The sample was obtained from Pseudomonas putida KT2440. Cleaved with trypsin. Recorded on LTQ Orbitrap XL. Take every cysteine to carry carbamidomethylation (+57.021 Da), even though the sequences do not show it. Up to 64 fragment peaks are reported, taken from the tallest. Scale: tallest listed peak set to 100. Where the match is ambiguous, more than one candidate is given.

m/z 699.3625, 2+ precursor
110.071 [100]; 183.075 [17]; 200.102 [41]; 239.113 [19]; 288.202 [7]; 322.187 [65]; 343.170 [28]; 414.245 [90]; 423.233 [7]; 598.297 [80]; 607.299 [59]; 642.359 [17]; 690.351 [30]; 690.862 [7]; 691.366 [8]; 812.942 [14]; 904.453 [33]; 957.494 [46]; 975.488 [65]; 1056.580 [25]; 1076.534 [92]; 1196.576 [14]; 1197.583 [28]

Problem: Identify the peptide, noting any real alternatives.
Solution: ALHTAFDLDAPAR
Confidence in the match: 99%
Other contenders: none in contention

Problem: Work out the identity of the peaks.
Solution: 110.071 = imm. H; 239.113 = HT internal; 322.187 = b3; 414.245 = y4; 423.233 = b4; 598.297 = y11-H2O(2+); 607.299 = y11(2+); 642.359 = y6; 690.351 = precursor-H2O(2+); 904.453 = y8; 975.488 = y9; 1076.534 = y10; 1196.576 = y11-NH3